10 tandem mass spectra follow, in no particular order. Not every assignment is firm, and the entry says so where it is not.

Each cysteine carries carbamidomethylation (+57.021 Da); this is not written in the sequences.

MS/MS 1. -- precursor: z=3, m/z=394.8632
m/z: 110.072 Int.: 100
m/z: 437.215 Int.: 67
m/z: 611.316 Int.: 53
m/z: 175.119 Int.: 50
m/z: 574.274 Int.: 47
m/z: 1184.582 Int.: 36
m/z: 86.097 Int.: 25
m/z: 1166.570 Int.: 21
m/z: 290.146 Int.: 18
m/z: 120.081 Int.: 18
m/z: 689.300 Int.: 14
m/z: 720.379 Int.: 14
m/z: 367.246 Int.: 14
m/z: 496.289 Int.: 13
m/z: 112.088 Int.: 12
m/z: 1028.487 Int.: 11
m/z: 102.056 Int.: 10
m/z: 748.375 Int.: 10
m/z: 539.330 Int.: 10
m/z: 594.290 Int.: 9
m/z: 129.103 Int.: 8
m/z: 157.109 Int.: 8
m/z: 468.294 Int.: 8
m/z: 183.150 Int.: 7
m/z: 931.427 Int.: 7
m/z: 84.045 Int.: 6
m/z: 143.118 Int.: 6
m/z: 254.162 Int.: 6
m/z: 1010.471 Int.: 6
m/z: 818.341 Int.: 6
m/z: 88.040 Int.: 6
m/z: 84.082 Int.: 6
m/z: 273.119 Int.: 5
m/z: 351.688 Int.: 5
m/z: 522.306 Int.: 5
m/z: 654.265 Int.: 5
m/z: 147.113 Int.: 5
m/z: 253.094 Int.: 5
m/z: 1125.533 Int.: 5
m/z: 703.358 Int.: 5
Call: no confident match

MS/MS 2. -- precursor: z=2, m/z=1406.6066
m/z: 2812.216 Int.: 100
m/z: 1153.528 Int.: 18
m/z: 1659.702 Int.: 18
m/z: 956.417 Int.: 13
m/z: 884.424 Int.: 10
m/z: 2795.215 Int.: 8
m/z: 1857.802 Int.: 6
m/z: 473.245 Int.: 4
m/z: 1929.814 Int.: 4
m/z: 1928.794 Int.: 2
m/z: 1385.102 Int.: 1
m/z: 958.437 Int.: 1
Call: no confident match

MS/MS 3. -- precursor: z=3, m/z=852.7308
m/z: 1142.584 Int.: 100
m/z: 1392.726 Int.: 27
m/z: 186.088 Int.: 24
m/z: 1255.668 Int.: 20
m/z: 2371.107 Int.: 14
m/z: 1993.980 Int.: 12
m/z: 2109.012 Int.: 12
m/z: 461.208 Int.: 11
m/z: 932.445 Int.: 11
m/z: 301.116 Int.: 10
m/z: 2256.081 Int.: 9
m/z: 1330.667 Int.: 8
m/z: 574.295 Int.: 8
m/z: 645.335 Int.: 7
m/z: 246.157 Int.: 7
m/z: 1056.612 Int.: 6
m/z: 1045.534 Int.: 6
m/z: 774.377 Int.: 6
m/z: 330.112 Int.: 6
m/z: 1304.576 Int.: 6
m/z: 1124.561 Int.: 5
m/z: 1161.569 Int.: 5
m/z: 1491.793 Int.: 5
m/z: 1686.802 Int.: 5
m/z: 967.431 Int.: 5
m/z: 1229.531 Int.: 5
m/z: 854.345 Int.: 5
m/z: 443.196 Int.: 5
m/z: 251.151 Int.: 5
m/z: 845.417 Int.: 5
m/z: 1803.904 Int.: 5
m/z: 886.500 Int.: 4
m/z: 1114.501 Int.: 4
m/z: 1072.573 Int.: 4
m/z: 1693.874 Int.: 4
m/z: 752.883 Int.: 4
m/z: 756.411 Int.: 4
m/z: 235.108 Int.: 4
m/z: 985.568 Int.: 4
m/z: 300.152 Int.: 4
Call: no confident match

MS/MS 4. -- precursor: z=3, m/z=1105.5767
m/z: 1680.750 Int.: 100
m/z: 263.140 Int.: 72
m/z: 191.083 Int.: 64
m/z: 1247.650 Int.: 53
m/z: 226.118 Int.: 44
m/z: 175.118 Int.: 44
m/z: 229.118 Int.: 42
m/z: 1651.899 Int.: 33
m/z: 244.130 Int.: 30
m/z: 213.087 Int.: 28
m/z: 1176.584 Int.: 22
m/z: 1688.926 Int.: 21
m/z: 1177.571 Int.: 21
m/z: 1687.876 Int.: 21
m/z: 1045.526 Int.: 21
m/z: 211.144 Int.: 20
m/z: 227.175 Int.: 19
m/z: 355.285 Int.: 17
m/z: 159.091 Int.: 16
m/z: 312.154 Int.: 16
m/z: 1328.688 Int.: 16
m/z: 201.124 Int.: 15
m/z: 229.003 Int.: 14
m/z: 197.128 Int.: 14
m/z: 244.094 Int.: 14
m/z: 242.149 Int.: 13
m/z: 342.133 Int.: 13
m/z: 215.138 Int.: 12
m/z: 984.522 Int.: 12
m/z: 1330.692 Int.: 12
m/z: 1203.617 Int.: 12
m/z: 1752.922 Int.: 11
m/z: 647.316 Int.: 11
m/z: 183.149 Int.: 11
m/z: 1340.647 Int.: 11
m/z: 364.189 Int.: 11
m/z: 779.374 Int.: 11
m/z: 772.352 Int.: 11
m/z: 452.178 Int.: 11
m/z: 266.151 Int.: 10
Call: not identified

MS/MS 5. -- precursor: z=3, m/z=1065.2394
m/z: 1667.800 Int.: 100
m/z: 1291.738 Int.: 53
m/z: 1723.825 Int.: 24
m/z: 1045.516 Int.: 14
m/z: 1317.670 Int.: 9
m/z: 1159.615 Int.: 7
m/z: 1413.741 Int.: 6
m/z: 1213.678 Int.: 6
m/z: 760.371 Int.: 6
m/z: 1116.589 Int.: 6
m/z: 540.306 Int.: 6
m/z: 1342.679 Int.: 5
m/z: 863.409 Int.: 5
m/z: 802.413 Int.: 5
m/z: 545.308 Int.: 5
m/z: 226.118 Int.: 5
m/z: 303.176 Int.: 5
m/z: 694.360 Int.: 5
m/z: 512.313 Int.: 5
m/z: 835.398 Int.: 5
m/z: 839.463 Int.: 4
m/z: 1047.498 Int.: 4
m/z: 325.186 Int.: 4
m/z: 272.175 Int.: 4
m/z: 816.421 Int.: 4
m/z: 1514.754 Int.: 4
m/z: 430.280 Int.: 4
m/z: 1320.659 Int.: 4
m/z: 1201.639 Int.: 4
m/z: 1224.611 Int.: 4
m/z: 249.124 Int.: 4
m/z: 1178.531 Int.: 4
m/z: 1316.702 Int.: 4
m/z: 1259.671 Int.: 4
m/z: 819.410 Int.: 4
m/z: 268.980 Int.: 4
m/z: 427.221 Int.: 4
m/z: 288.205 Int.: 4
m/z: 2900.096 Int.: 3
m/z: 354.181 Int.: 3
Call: unknown

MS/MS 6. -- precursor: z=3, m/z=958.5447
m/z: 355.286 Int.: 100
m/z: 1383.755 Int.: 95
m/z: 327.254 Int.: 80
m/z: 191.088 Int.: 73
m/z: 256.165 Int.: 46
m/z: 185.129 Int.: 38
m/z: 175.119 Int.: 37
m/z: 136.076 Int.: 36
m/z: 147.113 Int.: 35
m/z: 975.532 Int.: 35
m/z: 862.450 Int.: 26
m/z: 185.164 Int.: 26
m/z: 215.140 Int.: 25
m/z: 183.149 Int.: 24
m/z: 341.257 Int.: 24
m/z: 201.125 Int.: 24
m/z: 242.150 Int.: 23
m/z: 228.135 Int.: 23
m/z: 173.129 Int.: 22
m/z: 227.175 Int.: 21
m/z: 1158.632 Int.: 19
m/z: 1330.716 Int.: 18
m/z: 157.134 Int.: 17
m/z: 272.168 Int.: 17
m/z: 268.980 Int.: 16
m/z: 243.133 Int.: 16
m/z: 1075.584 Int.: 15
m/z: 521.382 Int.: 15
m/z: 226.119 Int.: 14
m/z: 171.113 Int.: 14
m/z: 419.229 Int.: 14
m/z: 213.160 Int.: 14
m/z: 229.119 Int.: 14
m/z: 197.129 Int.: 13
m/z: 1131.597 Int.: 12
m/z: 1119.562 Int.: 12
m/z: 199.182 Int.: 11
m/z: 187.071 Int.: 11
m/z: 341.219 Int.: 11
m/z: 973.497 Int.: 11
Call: unassigned

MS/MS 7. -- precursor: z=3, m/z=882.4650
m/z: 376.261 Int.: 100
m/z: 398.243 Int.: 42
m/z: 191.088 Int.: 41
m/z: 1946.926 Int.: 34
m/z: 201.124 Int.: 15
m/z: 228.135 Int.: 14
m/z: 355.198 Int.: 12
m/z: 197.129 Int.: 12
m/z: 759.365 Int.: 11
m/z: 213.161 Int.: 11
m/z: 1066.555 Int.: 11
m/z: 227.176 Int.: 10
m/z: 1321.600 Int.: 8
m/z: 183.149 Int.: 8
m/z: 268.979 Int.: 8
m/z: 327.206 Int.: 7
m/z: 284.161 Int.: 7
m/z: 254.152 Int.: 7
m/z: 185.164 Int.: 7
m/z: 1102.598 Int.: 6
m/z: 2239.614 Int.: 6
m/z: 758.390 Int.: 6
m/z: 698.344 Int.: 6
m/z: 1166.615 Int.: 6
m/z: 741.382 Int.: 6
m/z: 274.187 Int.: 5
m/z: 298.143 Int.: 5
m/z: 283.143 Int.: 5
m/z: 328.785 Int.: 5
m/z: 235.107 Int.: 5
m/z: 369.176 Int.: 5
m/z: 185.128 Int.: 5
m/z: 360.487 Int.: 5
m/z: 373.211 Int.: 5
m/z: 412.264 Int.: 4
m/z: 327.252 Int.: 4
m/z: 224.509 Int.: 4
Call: not identified

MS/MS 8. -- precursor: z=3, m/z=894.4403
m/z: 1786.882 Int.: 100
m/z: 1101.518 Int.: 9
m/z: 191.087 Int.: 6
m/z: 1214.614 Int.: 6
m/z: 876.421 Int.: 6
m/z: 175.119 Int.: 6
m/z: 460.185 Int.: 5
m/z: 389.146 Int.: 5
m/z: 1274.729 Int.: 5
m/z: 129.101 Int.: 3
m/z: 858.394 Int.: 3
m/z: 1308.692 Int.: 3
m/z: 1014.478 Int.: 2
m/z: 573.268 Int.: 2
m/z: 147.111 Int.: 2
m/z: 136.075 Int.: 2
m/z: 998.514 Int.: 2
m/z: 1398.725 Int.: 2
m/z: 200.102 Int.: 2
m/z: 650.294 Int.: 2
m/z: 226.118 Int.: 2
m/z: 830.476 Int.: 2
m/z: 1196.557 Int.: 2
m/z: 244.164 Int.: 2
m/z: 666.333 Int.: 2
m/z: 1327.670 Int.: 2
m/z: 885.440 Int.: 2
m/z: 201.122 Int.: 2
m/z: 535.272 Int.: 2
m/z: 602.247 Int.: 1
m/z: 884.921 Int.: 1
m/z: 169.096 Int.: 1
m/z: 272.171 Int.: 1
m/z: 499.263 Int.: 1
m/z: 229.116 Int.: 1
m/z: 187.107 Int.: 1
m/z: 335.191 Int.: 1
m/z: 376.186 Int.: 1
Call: none found

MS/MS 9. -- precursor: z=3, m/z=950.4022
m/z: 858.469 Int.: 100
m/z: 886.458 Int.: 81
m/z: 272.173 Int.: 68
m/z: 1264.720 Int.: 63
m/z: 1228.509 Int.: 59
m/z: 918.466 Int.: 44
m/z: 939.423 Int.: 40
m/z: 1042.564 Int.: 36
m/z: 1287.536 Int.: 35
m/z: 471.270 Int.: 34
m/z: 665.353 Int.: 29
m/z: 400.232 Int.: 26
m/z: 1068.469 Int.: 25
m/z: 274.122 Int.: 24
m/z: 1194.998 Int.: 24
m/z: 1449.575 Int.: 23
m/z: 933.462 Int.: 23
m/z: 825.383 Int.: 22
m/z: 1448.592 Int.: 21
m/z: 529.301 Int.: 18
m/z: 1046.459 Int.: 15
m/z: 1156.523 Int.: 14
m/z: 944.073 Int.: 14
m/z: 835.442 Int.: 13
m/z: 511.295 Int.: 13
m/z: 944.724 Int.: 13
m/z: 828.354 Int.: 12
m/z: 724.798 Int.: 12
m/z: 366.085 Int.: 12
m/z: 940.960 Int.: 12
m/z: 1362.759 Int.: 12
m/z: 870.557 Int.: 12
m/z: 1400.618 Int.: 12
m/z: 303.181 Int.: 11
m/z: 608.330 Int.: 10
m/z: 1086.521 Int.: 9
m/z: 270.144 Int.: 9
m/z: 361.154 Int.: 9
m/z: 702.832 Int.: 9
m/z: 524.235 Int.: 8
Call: no peptide assigned

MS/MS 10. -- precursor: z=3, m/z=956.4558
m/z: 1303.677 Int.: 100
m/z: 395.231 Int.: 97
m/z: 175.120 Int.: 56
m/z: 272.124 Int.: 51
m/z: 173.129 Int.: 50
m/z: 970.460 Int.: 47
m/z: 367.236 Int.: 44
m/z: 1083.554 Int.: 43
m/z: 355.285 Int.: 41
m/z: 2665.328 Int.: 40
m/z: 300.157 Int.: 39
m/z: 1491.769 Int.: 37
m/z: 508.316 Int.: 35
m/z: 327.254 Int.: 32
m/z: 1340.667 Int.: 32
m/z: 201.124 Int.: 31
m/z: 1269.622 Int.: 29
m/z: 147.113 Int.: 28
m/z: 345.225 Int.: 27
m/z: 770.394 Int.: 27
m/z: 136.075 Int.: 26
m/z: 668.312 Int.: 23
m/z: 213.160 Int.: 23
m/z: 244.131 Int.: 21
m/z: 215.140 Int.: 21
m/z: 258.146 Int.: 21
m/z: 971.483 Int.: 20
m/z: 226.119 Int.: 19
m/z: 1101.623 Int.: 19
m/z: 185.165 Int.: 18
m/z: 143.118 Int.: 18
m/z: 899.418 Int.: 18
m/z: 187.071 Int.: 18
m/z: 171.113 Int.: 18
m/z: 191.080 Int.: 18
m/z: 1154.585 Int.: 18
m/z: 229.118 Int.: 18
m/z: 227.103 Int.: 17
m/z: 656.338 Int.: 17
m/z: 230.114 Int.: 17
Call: unassigned

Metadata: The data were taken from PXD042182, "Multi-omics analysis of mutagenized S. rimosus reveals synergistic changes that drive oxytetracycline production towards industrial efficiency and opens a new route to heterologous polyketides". Organism of origin: Streptomyces rimosus subsp. rimosus. The protease here was trypsin. Instrument | Q Exactive HF. The software merged each recognised isotope cluster into one peak at charge 1.